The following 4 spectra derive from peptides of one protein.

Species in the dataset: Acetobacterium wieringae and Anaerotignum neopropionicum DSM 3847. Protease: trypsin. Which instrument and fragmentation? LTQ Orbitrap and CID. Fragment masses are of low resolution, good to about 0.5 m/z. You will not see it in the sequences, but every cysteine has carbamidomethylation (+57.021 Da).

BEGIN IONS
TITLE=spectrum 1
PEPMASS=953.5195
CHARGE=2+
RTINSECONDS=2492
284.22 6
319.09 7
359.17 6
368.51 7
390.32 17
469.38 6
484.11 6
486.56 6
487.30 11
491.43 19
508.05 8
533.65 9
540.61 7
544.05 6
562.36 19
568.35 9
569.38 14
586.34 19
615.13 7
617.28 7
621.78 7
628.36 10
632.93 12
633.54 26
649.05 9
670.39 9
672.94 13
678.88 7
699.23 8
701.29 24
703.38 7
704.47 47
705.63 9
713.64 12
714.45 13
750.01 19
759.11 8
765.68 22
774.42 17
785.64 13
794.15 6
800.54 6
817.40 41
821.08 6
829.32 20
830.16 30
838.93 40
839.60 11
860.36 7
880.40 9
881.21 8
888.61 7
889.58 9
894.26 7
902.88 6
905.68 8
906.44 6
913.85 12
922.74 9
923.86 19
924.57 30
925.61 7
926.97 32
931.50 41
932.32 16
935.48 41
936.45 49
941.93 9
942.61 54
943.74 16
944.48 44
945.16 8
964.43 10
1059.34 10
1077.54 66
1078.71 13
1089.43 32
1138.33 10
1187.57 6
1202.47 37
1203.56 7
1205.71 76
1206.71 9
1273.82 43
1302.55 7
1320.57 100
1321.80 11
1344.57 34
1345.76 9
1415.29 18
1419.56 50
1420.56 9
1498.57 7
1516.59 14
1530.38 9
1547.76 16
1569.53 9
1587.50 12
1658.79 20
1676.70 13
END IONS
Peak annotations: y3 +ATK = 319.09, y4 +A = 390.32, y5 +T = 491.43, y6 +A = 562.36, y8 +AA = 704.47, y9 +L = 817.40, y10 +F = 964.43, y11 +I = 1077.54, y12 +K = 1205.71, y13 +D = 1320.57, y14 +V = 1419.56, y15 +Q = 1547.76, y15^2 = 774.42, y16 +E = 1676.70, y16^2 = 838.93, y17^2 +Q = 902.88, b3 +TQE = 359.17, b4 +Q = 487.30, b5 +V = 586.34, b6 +D = 701.29, b7 +K = 829.32, b8 +I = 942.61, b9 +F = 1089.43, b10 +L = 1202.47, b11 +A = 1273.82, b12 +A = 1344.57, b14 +AT = 1516.59, b16 +AA = 1658.79, b17^2 +T = 880.40, y7-H2O = 615.13, y12-H2O = 1187.57, y13-H2O = 1302.55, b5-H2O = 568.35, b8-H2O = 924.57, b14-H2O = 1498.57, b16^2 or y16-H2O^2 = 830.16, precursor-H2O^2 = 944.48, y8 isotope = 705.63, b8-H2O isotope = 925.61, b8 isotope = 943.74, y11 isotope = 1078.71, b10 isotope = 1203.56, y12 isotope = 1206.71, b12 isotope = 1345.76, y14 isotope = 1420.56
Plausible peptides:
#1 TQEQVDKIFLAAATAATK, 0.99

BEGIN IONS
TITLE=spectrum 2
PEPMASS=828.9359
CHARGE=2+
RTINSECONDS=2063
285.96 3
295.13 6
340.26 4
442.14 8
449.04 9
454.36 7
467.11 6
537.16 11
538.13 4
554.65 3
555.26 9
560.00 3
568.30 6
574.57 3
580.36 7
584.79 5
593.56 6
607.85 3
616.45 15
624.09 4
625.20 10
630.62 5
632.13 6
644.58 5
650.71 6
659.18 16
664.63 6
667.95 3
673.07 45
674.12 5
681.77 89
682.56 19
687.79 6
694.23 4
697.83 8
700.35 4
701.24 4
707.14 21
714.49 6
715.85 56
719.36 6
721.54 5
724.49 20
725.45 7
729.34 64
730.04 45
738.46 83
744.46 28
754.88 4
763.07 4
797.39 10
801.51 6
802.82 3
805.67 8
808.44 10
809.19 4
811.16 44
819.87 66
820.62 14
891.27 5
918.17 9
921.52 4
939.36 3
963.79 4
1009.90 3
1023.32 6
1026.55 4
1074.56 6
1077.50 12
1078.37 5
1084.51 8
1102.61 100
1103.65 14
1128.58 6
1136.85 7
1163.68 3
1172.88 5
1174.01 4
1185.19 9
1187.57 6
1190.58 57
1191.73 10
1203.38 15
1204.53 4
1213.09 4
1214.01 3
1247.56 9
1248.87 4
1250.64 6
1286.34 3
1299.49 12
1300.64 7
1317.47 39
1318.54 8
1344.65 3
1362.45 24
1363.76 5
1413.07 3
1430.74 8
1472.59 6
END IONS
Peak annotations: y2 +LY = 295.13, y4 +GD = 467.11, y5 +I = 580.36, y7 +GG = 694.23, y9 +SH = 918.17, y11 +PS = 1102.61, y12 +T = 1203.38, y13 +N = 1317.47, y13^2 = 659.18, y14 +I = 1430.74, y14^2 = 715.85, b3 +ILI = 340.26, b4 +N = 454.36, b5 +T = 555.26, b11 = 1077.50, b12 +I = 1190.58, b13 +G = 1247.56, b14 +D = 1362.45, b14^2 = 681.77, b15^2 +L = 738.46, y4-H2O = 449.04, y11-H2O = 1084.51, y13-H2O = 1299.49, b5-H2O = 537.16, b8-H2O = 808.44, b14-H2O = 1344.65, precursor-H2O^2 = 819.87, b11 isotope = 1078.37, y11 isotope = 1103.65, b12 isotope = 1191.73, y12 isotope = 1204.53, y13 isotope = 1318.54
Plausible peptides:
#1 ILINTPSSHGGIGDLY, 0.99

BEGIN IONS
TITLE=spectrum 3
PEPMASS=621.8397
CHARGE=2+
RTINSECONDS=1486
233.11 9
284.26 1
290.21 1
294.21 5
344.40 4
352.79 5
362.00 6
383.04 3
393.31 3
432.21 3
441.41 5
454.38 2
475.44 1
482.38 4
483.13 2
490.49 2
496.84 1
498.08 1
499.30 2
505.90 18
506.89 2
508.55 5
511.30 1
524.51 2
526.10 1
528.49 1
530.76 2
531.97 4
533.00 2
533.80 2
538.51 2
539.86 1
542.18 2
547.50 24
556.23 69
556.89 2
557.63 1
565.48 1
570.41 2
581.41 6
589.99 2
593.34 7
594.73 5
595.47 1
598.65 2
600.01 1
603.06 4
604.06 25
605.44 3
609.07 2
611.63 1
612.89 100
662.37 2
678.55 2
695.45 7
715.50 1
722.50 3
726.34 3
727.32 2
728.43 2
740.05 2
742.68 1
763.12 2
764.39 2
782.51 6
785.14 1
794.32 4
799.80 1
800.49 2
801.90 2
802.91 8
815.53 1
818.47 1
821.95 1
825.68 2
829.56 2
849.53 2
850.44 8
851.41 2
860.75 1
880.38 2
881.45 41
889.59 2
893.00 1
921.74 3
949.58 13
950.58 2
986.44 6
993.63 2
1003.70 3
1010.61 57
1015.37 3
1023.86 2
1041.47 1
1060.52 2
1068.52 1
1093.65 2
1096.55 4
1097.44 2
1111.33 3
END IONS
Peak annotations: y2 +TL = 233.11, y6 = 662.37, b4 = 482.38, b5 +V = 581.41, b6 +N = 695.45, b7 +S = 782.51, b8 +V = 881.45, b9 +E = 1010.61, b9^2 = 505.90, b10^2 +T = 556.23, b7-H2O = 764.39, b10-H2O^2 = 547.50, precursor-H2O^2 = 612.89
Plausible peptides:
#1 RPEVVNSVETL, 0.99

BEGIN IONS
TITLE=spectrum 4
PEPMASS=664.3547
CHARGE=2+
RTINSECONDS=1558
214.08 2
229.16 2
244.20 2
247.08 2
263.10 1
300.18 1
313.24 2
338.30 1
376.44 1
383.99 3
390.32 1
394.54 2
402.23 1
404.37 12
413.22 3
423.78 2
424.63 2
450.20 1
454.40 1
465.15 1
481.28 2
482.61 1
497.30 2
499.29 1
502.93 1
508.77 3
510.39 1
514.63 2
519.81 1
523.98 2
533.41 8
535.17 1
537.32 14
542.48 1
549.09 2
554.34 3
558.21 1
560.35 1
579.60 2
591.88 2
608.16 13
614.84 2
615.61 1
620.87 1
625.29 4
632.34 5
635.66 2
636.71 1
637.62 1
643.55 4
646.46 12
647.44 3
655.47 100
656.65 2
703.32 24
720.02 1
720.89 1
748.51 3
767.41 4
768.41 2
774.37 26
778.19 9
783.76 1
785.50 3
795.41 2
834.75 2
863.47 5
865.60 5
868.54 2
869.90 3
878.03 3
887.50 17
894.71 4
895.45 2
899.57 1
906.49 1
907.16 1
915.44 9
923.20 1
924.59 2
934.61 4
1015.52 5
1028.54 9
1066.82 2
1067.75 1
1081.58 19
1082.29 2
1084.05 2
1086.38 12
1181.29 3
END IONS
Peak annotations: y3 +CPK = 404.37, y4 +E = 533.41, y5 +I = 646.46, y6 +G = 703.32, y7 +A = 774.37, y8 +L = 887.50, y9 +Q = 1015.52, y10 +A = 1086.38, b5 = 554.34, b6 +A = 625.29, b8 +GI = 795.41, b9 +E = 924.59, b5-NH3 = 537.32, b6-NH3 = 608.16, a2 = 214.08, a4 = 413.22, precursor-H2O^2 = 655.47, y5 isotope = 647.44
Plausible peptides:
#1 QIAQLAGIECPK, 0.99

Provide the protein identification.
Aldehyde-alcohol dehydrogenase (adhE, A0A136WFY6, Anaerotignum neopropionicum).

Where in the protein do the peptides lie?
RPEVVNSVETL (15-25), TQEQVDKIFLAAATAATK (43-60), QIAQLAGIECPK (318-329), ILINTPSSHGGIGDLY (410-425).

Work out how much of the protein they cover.
57 of 880 residues covered (6%).